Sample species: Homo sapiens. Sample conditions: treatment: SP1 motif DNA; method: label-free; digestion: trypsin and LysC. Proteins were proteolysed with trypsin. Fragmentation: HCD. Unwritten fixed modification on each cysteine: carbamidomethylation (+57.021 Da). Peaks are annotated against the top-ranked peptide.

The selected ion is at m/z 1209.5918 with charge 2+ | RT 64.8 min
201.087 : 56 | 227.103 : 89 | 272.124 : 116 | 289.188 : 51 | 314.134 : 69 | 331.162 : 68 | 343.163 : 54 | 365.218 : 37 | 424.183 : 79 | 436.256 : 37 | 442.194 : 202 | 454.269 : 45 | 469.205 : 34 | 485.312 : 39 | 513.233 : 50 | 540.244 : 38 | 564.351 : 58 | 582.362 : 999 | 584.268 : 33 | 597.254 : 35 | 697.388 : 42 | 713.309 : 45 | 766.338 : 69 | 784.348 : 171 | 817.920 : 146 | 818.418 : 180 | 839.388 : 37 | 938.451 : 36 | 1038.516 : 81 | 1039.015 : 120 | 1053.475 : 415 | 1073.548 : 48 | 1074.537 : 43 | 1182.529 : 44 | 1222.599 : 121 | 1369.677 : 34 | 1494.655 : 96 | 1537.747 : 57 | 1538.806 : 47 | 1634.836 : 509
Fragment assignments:
201.09 → b2
227.10 → internal PE
272.12 → b3
289.19 → y3
314.13 → internal PES
343.16 → b4
365.22 → internal PPVA
436.26 → internal PPVAA
442.19 → internal PESQ
485.31 → y5
582.36 → y6
597.25 → internal PPASED
697.39 → y7
766.34 → b8-H2O
784.35 → b8
817.92 → y16²⁺
818.42 → y16²⁺ isotope
1038.52 → y20²⁺
1039.02 → y20²⁺ isotope
1369.68 → y13
1634.84 → y16
Peptide: AEAAPESQPPASEDLEVDPPVAAK
Certainty: very likely
Monoisotopic mass: 2417.1598 Da | Mass error: +3.8 ppm | Protein's organism: Homo sapiens | Observed mass: 2417.169 Da | Order taken from the database: A1-E2, P5-Q8, P9-A11, S12-V17, P20-V21, A22-K24